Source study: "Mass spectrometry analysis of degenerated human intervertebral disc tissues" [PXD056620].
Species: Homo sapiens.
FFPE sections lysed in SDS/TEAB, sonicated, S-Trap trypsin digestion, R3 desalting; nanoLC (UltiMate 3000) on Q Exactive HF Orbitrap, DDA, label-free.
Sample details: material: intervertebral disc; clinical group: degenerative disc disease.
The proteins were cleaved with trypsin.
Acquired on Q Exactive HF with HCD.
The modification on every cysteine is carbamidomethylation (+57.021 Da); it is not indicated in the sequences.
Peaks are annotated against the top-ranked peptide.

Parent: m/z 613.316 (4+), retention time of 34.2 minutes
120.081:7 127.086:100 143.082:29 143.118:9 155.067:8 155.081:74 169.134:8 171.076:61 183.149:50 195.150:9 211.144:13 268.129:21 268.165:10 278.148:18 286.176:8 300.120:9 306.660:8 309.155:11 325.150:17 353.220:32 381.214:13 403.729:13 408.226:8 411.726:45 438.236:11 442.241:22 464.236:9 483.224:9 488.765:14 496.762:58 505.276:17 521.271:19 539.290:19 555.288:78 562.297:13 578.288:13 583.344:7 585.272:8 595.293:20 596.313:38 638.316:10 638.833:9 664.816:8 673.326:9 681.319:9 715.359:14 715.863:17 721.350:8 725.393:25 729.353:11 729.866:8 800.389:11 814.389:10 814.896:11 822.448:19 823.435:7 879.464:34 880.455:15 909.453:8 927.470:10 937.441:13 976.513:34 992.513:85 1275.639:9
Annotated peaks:
127.086 → a2
143.082 → internal P[Oxidation]G-CO
155.081 → b2
171.076 → internal P[Oxidation]G
183.149 → internal PI-CO
211.144 → internal PI
268.129 → internal P[Oxidation]GP
268.165 → internal GPI
278.148 → y5^2+
306.660 → y6^2+
309.155 → b4
381.214 → internal IP[Oxidation]GP
408.226 → internal PGPVG
411.726 → y8^2+
438.236 → internal PVGPS
442.241 → y4
496.762 → y10^2+
505.276 → b6
555.288 → y5
562.297 → b7
638.833 → y13^2+
664.816 → b16-NH3^2+
673.326 → b16^2+
721.350 → b17-NH3^2+
725.393 → y7
729.866 → b17^2+
814.896 → b19^2+
822.448 → y8
879.464 → y9
992.513 → y10
What it could be:
1. GPPGPVGPSGKDGANGIP[Oxidation]GPIGP[Oxidation]P[Oxidation]GPR (confidence 60%)
2. GPPGPVGPSGKDGANGIP[Oxidation]GP[Oxidation]IGPP[Oxidation]GPR (confidence 5%)
Measured neutral mass: 2449.235 Da